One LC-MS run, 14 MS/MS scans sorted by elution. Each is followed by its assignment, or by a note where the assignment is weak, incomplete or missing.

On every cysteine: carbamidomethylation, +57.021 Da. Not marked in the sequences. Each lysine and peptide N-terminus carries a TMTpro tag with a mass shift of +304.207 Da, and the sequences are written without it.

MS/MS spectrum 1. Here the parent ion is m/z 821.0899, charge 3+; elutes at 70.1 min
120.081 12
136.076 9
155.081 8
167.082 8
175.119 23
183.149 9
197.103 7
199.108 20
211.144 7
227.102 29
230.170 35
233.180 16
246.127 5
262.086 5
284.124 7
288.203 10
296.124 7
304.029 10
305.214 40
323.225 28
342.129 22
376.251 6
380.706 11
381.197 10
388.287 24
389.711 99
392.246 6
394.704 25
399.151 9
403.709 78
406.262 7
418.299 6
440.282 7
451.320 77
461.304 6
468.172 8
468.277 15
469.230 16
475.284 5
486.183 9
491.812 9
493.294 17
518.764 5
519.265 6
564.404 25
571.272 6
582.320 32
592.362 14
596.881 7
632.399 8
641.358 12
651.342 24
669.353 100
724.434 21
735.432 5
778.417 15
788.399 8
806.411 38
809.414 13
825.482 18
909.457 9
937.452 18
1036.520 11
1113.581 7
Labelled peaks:
y1 +K: 451.320
y2 +L: 564.404
y3 +C: 724.434
y4 +T: 825.482
b1 +Y: 468.277
b2 +N: 582.320
b3 +S: 669.353
b4 +H: 806.411
b4^2: 403.709
b5 +M: 937.452
b5^2: 469.230
b6 +V: 1036.520
b6^2: 518.764
b3-H2O: 651.342
b4-H2O: 788.399
b4-H2O^2: 394.704
a1: 440.282
a3: 641.358
a4: 778.417
a5: 909.457
int(PE-CO): 199.108
int(PE): 227.102
int(TC): 262.086
int(PED): 342.129
int(PEDG): 399.151
int(PEDGS): 486.183
imm. Y: 136.076
cleaved tag: 305.214
b6^2 13C: 519.265
Candidate: YNSHMVPEDGSLTCLK with an M+2 precursor, 99%

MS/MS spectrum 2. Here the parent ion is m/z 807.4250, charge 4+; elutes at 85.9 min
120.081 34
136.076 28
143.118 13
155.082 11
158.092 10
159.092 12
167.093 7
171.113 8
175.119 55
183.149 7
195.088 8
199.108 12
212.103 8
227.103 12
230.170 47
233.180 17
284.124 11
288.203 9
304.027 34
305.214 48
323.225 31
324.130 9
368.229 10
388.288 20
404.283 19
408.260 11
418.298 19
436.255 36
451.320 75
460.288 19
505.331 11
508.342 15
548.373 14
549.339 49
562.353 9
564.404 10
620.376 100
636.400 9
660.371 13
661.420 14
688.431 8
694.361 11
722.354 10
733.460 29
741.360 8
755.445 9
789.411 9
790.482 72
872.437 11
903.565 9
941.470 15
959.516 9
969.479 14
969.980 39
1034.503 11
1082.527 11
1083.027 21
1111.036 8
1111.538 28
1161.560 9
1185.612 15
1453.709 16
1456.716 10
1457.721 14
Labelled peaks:
y1 +R: 175.119
y2 +L: 288.203
y4 +AT: 460.288
y6 +AE: 660.371
y7 +E: 789.411
y9 +AV: 959.516
y11 +PE: 1185.612
y15^2: 872.437
y17^2 +GH: 969.479
y19^2 +PE: 1082.527
y20^2 +G: 1111.036
y21^2 +T: 1161.560
b1 +M: 436.255
b2 +L: 549.339
b3 +A: 620.376
b4 +L: 733.460
b5 +G: 790.482
b6 +I: 903.565
y1-NH3: 158.092
a1: 408.260
int(GPE): 284.124
int(EGH): 324.130
cleaved tag: 305.214
y17^2 13C: 969.980
y19^2 13C: 1083.027
y20^2 13C: 1111.538
Candidate: MLALGITGPEGHELCRPEAVEAEATLR with an M+2 precursor, 99%
Source protein: Dihydropyrimidinase (Dpys, Q63150)
Protein positions: 206-232

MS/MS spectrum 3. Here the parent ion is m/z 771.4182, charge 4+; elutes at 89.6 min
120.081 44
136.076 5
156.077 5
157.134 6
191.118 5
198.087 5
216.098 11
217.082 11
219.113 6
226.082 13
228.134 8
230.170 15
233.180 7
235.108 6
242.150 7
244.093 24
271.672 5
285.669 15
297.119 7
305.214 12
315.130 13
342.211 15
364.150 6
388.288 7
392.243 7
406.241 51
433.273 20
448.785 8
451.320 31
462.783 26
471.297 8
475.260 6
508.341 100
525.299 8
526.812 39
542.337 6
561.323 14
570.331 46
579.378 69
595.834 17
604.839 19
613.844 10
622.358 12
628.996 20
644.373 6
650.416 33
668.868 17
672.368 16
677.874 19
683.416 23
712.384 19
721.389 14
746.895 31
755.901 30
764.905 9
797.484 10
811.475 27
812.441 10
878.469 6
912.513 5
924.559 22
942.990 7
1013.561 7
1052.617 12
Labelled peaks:
y1 +K: 451.320
y2 +G: 508.341
y3 +A: 579.378
y4 +A: 650.416
y5 +F: 797.484
y6 +D: 912.513
y7 +T: 1013.561
b1 +Q: 433.273
b2 +H: 570.331
b2^2: 285.669
b3 +L: 683.416
b3^2: 342.211
b4 +Q: 811.475
b4^2: 406.241
b5 +I: 924.559
b5^2: 462.783
b6 +Q: 1052.617
b6^2: 526.812
b8^2 +SS: 613.844
b9^2 +Q: 677.874
b10^2 +S: 721.389
b11^2 +S: 764.905
b13^2 +LN: 878.469
b14^2 +E: 942.990
b7-H2O^2: 561.323
b8-H2O^2: 604.839
b9-H2O^2: 668.868
b10-H2O^2: 712.384
b11-H2O^2: 755.901
b12-H2O^2: 812.441
a2: 542.337
int(FA-CO): 191.118
int(QS-H2O): 198.087
int(QS): 216.098
int(TD): 217.082
int(FA): 219.113
int(NE-H2O): 226.082
int(LN): 228.134
int(LQ): 242.150
int(NE): 244.093
int(NEA-H2O): 297.119
int(NEA): 315.130
int(TDF): 364.150
imm. F: 120.081
cleaved tag: 305.214
Candidate: QHLQIQSSQSSLNEAITDFAAGK with an M+1 precursor, 99%
Source protein: Glycine N-acyltransferase-like protein (Glyatl1, B1H250)
Protein positions: 99-121

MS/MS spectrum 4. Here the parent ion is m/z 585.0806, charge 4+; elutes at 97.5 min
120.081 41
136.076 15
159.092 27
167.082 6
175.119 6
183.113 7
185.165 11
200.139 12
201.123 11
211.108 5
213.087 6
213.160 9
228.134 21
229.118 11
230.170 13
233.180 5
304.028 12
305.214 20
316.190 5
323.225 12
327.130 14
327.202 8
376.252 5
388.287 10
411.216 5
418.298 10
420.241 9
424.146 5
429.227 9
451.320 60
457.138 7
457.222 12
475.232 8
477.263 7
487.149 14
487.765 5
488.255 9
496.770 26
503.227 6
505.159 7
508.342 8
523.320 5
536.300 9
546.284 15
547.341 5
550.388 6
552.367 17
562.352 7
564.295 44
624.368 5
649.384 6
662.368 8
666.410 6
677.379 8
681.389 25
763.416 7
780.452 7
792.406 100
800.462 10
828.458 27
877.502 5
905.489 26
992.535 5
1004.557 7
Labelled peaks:
y1 +K: 451.320
y2 +T: 552.367
y3 +N: 666.410
y4 +N: 780.452
y6 +PN[+0.9840]: 992.535
y6^2: 496.770
b1 +D: 420.241
b2 +G: 477.263
b3 +S: 564.295
b4 +I: 677.379
b5 +D: 792.406
b6 +L: 905.489
b7 +V: 1004.557
y3-NH3: 649.384
y6-H2O^2: 487.765
y6-NH3^2: 488.255
b3-H2O: 546.284
a3: 536.300
int(SI-H2O): 183.113
int(LV-CO): 185.165
int(IN-CO): 200.139
int(SI): 201.123
int(PN[+0.9840]): 213.087
int(LV): 213.160
int(IN): 228.134
int(ID): 229.118
int(PN[+0.9840]N): 327.130
int(VIN): 327.202
cleaved tag: 305.214
Candidate: DGSIDLVINLPN[+0.9840]NNTK with an M+1 precursor, 85%
Source protein: Carbamoyl-phosphate synthase [ammonia], mitochondrial (Cps1, P07756)
Protein positions: 1429-1444

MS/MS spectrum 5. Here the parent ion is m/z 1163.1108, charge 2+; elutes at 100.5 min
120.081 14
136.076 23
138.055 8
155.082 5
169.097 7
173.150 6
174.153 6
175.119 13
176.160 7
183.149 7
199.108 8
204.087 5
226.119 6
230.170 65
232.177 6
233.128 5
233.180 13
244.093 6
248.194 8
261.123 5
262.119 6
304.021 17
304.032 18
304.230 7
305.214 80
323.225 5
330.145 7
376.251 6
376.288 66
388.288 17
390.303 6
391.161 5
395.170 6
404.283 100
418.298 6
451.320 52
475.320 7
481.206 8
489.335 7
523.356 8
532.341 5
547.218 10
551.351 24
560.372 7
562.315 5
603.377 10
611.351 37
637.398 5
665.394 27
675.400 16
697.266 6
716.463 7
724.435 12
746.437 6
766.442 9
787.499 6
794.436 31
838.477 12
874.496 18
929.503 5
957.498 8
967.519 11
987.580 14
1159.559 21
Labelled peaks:
y1 +K: 451.320
y2 +C: 611.351
y3 +L: 724.435
y4 +N: 838.477
y5 +E: 967.519
b1 +V: 404.283
b2 +F: 551.351
b3 +N: 665.394
b4 +E: 794.436
b5 +Y: 957.498
b7 +SD: 1159.559
a1: 376.288
a2: 523.356
a3: 637.398
a4: 766.442
a5: 929.503
int(NE): 244.093
int(FN): 262.119
int(FNE): 391.161
imm. F: 120.081
imm. Y: 136.076
cleaved tag: 305.214
Candidate: VFNEYSDVVENLCK with an M+1 precursor, 99%
Source protein: UDP-glucuronosyltransferase 2B1 (Ugt2b1, P09875)
Protein positions: 116-129

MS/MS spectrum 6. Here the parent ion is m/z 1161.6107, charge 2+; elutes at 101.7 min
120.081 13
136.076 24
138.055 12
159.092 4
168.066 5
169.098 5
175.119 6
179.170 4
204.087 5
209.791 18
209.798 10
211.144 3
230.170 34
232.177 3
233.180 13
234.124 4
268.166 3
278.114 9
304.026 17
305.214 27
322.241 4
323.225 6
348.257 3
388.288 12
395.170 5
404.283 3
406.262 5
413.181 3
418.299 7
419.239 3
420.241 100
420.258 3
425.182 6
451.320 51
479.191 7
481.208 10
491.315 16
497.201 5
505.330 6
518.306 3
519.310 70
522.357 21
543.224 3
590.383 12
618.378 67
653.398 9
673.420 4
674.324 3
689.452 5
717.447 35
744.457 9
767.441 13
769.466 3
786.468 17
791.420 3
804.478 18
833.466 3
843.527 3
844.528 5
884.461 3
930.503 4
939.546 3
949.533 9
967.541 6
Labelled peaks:
y1 +K: 451.320
y2 +A: 522.357
y3 +M: 653.398
y4 +N: 767.441
y5 +Y: 930.503
b1 +D: 420.241
b2 +V: 519.310
b3 +V: 618.378
b4 +V: 717.447
b5 +S: 804.478
b6 +Y: 967.541
y2-NH3: 505.330
b5-H2O: 786.468
b6-H2O: 949.533
a2: 491.315
a3: 590.383
a4: 689.452
a6: 939.546
int(YN): 278.114
int(YNF): 425.182
imm. F: 120.081
imm. Y: 136.076
cleaved tag: 305.214
Candidate: DVVVSYYNFYNMAK with an M+1 precursor, 99%
Source protein: Sulfotransferase 1A1 (Sult1a1, P17988)
Protein positions: 130-143

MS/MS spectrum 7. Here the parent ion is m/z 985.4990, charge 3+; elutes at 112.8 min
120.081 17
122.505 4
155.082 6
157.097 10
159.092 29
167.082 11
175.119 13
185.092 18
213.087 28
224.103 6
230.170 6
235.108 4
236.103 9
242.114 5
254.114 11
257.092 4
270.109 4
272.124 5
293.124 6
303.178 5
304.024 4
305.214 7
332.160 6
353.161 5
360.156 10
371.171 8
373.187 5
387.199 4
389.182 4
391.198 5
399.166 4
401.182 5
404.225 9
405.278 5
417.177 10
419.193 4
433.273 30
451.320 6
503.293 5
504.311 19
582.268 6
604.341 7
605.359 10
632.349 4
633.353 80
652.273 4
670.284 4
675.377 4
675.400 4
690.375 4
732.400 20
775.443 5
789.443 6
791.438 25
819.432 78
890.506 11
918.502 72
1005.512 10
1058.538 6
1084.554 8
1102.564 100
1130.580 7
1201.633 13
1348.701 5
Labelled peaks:
y1 +R: 175.119
y3 +GA: 303.178
y4 +T: 404.225
y5 +V: 503.293
y6 +T: 604.341
y7 +A: 675.377
y8 +G: 732.400
y10 +SW: 1005.512
y11 +P: 1102.564
y12 +V: 1201.633
y13 +F: 1348.701
b1 +Q: 433.273
b2 +A: 504.311
b3 +E: 633.353
b4 +W: 819.432
b5 +V: 918.502
b7 +PD: 1130.580
y4-NH3: 387.199
y11-H2O: 1084.554
a1: 405.278
a3: 605.359
a4: 791.438
a5: 890.506
int(GP): 155.082
int(PS-CO): 157.097
int(PS-H2O): 167.082
int(PS): 185.092
int(PD): 213.087
int(GPS-H2O): 224.103
int(SF): 235.108
int(GPS): 242.114
int(PSS-H2O): 254.114
int(PSS): 272.124
int(PSW-H2O): 353.161
int(PDF): 360.156
int(PSW): 371.171
int(FGPS): 389.182
int(PDFG): 417.177
int(PSSF): 419.193
imm. F: 120.081
imm. W: 159.092
cleaved tag: 305.214
Candidate: QAEWVPDFGPSSFVPSWGATVTGAR with an M+1 precursor, 99%
Source protein: Formimidoyltransferase-cyclodeaminase (Ftcd, O88618)
Protein positions: 155-179

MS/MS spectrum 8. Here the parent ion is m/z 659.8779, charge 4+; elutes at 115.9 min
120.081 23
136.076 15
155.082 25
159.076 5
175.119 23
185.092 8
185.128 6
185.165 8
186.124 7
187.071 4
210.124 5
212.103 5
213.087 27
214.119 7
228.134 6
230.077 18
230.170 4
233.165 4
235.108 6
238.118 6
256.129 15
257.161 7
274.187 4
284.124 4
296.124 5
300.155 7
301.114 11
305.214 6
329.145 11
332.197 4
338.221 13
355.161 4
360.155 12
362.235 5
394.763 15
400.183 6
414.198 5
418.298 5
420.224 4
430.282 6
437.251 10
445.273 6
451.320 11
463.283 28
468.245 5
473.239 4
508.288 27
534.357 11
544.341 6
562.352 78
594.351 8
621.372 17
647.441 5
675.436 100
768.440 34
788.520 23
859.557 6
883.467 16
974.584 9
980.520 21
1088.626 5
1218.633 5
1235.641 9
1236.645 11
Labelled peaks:
y1 +R: 175.119
y2 +V: 274.187
y3 +Y: 437.251
y4 +A: 508.288
y5 +L: 621.372
y6 +F: 768.440
y7 +D: 883.467
y8 +P: 980.520
y11 +PGT: 1235.641
b1 +G: 362.235
b2 +T: 463.283
b3 +V: 562.352
b4 +L: 675.436
b5 +L: 788.520
b6 +A: 859.557
b7 +D: 974.584
b8 +N: 1088.626
y2-NH3: 257.161
y3-NH3: 420.224
b2-H2O: 445.273
b3-H2O: 544.341
a3: 534.357
a4: 647.441
int(PG): 155.082
int(GT): 159.076
int(PD-CO): 185.092
int(LA): 185.128
int(NV-CO): 186.124
int(AD): 187.071
int(PD): 213.087
int(NV): 214.119
int(DN): 230.077
int(AY): 235.108
int(PGT-H2O): 238.118
int(PGT): 256.129
int(LAD): 300.155
int(ADN): 301.114
int(DNV): 329.145
int(FLA): 332.197
int(PDF): 360.155
int(ADNV): 400.183
int(LADN): 414.198
int(PDFL): 473.239
imm. F: 120.081
imm. Y: 136.076
cleaved tag: 305.214
y11 13C: 1236.645
Candidate: GTVLLADNVIVPGTPDFLAYVR with an M+2 precursor, 99%
Source protein: Catechol O-methyltransferase (Comt, P22734)
Protein positions: 206-227

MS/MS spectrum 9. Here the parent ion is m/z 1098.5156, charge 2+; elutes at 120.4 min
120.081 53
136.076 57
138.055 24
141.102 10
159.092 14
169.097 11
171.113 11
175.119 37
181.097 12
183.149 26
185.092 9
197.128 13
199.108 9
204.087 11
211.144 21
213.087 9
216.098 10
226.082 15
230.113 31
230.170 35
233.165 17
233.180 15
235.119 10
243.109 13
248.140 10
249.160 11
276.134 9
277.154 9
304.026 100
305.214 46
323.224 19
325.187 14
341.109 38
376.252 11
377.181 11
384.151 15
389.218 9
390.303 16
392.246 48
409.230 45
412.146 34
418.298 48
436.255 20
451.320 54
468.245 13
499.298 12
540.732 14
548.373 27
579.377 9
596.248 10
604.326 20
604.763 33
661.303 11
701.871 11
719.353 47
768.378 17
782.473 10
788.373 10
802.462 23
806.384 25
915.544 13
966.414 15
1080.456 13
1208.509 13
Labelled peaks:
b1 +S: 392.246
b3 +PD: 604.326
b4 +D: 719.353
b5 +S: 806.384
b6 +C: 966.414
b7 +N: 1080.456
b8 +Q: 1208.509
b5-H2O: 788.373
int(TQF): 377.181
int(QFL): 389.218
imm. F: 120.081
imm. Y: 136.076
cleaved tag: 305.214
Candidate: SPDDSCNQLTQFLYGF, 85%
Precursor mass error: +0.0 ppm
Source protein: Glycogen [starch] synthase, liver (Gys2, P17625)
Protein positions: 559-574

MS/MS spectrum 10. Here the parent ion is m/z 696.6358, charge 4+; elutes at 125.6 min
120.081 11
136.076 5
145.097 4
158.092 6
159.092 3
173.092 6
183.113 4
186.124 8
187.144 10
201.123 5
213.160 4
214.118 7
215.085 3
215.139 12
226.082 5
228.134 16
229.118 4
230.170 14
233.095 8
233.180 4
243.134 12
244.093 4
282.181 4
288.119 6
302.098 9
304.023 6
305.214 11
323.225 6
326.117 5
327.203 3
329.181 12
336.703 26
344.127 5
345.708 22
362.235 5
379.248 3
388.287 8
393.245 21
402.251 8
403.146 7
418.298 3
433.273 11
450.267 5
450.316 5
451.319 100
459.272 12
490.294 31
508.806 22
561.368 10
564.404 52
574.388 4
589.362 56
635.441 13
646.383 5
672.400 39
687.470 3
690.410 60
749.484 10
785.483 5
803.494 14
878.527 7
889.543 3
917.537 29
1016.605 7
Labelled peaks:
y1 +K: 451.319
y2 +L: 564.404
y3 +A: 635.441
y4 +N: 749.484
y5 +E: 878.527
b1 +G: 362.235
b2 +A: 433.273
b3 +G: 490.294
b4 +V: 589.362
b5 +T: 690.410
b6 +L: 803.494
b7 +N: 917.537
b8 +V: 1016.605
b5-H2O: 672.400
b6-H2O: 785.483
a4: 561.368
a7: 889.543
int(TA-CO): 145.097
int(TA): 173.092
int(VT-H2O): 183.113
int(NV-CO): 186.124
int(TL-CO): 187.144
int(VT): 201.123
int(VL): 213.160
int(NV): 214.118
int(MT-H2O): 215.085
int(TL): 215.139
int(EN-H2O): 226.082
int(LN): 228.134
int(DL): 229.118
int(MT): 233.095
int(LE): 243.134
int(EN): 244.093
int(TAD): 288.119
int(ADD): 302.098
int(LNV): 327.203
int(TLN): 329.181
int(TADD): 403.146
cleaved tag: 305.214
Candidate: GAGVTLNVLEMTADDLENALK with an M+1 precursor, 99%

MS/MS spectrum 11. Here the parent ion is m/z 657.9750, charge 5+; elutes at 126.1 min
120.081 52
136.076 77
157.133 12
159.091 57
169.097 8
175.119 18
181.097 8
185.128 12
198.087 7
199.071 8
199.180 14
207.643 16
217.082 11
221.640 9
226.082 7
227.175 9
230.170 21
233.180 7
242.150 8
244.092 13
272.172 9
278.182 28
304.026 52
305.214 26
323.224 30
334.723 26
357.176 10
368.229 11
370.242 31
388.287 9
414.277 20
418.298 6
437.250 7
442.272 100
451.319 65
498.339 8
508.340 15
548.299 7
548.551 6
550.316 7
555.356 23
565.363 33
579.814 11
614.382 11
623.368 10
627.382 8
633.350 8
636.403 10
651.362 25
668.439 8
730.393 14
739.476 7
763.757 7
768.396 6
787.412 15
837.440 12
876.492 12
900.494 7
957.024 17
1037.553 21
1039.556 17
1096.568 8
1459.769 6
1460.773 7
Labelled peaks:
y1 +R: 175.119
y2 +P: 272.172
y4 +LL: 498.339
y5 +E: 627.382
y6 +C: 787.412
y7 +L: 900.494
y8 +H: 1037.553
y12: 1459.769
y12^2: 730.393
y16^2: 957.024
b1 +H: 442.272
b1^2: 221.640
b2 +I: 555.356
b2^2: 278.182
b3 +L: 668.439
b3^2: 334.723
b4 +A: 739.476
b4^2: 370.242
y3-NH3: 368.229
a1: 414.277
int(LA-CO): 157.133
int(LA): 185.128
int(IL-CO): 199.180
int(IL): 227.175
int(LQ): 242.150
int(QD): 244.092
int(LQD): 357.176
imm. Y: 136.076
cleaved tag: 305.214
y12 13C: 1460.773
Candidate: HILAILQDYPSLRPPIDHLCELLPR with an M+2 precursor, 99%
Source protein: NADPH--cytochrome P450 reductase (Por, P00388)
Protein positions: 426-450

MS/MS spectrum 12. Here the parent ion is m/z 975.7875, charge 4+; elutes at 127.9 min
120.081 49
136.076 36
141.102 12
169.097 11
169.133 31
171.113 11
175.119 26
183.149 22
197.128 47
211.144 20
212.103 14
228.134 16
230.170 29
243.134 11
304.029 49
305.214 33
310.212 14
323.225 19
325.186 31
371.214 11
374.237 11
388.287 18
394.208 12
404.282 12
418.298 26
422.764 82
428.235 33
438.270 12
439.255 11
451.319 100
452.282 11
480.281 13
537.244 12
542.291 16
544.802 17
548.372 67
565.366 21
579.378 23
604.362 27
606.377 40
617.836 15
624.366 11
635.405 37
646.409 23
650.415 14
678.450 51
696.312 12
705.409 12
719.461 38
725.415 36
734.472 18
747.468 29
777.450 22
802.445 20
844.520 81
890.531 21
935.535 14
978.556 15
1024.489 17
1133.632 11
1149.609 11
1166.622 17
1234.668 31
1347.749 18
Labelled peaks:
y1 +K: 451.319
y2 +Q: 579.378
y3 +A: 650.415
y4 +P: 747.468
y4^2: 374.237
y5 +P: 844.520
y5^2: 422.764
b3 +STL: 606.377
b4 +I: 719.461
b6 +TD: 935.535
b9 +GSS: 1166.622
int(GLG): 228.134
int(PIN): 325.186
int(QPPA): 394.208
int(PINL): 438.270
imm. F: 120.081
cleaved tag: 305.214
Candidate: STLITDGSSPINLFSTAFGLLGLGSDGQPPAQK with an M+2 precursor, 90%
Source protein: Major vault protein (Mvp, Q62667)
Protein positions: 829-861

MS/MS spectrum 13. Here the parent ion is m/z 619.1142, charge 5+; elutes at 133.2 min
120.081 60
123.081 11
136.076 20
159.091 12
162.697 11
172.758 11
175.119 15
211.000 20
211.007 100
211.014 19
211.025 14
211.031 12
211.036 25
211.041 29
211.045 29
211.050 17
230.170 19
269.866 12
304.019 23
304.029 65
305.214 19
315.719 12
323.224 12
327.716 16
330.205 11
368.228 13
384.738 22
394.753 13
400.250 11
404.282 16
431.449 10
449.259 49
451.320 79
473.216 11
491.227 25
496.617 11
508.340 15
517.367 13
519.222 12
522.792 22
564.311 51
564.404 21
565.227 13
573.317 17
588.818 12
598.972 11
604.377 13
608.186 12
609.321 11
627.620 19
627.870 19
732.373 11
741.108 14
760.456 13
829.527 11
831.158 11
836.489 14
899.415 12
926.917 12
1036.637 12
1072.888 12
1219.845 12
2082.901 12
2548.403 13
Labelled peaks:
y1 +K: 451.320
b1 +V: 404.282
b2 +I: 517.367
b3^2 +H: 327.716
b4^2 +N: 384.738
b5^2 +E: 449.259
b6^2 +F: 522.792
b7^2 +T: 573.317
b7-H2O^2: 564.311
imm. F: 120.081
cleaved tag: 305.214
Candidate: VIHNEFTLGEECELETM[+15.9949]TGEK with an M+1 precursor, 80%

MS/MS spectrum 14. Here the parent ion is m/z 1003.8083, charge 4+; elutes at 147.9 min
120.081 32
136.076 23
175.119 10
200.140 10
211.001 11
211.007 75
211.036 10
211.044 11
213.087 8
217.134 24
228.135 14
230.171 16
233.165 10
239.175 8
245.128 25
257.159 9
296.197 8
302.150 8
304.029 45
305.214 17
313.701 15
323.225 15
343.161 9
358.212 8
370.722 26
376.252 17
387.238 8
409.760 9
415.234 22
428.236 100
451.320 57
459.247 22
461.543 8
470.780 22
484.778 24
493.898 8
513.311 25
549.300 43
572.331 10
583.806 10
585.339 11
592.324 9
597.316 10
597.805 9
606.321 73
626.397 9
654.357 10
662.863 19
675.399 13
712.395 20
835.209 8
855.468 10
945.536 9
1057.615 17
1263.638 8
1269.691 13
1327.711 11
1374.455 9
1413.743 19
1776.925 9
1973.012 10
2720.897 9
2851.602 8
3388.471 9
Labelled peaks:
y1 +R: 175.119
y3 +HF: 459.247
y4 +I: 572.331
y9: 1057.615
y11 +PD: 1269.691
y13 +SG: 1413.743
y16 +YSL: 1776.925
b1 +A: 376.252
b2 +H: 513.311
b2^2: 257.159
b3 +L: 626.397
b3^2: 313.701
b4^2 +N: 370.722
b5 +D: 855.468
b5^2: 428.236
b6^2 +L: 484.778
b7^2 +E: 549.300
b8^2 +N: 606.321
b9^2 +I: 662.863
b10^2 +V: 712.395
b8-H2O^2: 597.316
b8-NH3^2: 597.805
int(LN-CO): 200.140
int(PD): 213.087
int(PF-CO): 217.134
int(LN): 228.135
int(PF): 245.128
int(LND): 343.161
int(PFL): 358.212
int(PFLG): 415.234
int(PFLGIG): 585.339
imm. F: 120.081
imm. Y: 136.076
cleaved tag: 305.214
Candidate: AHLNDLENIVPFLGIGLLYSLSGPDLSTALIHFR with an M+2 precursor, 99%
Source protein: Microsomal glutathione S-transferase 1 (Mgst1, P08011)
Protein positions: 75-108

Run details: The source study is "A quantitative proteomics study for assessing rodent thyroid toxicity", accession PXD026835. Taxonomy: Rattus norvegicus. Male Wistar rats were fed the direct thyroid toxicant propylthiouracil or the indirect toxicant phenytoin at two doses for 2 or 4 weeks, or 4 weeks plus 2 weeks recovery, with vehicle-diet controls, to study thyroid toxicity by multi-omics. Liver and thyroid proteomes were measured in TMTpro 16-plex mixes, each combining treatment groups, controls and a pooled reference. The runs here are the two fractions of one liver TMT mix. Tissue lysed in RIPA buffer with inhibitors; SP3 digestion with trypsin; TMTpro 16-plex labelling; two fractions; nano-LC (UltiMate 3000, NanoMate ESI) on Q Exactive HF, top-15 data-dependent acquisition. The sample: strain: Wistar (RjHan:WI), male; material: liver; fraction: 2. The protein sample was treated with trypsin for digestion. MS/MS on Q Exactive HF, fragmentation by HCD.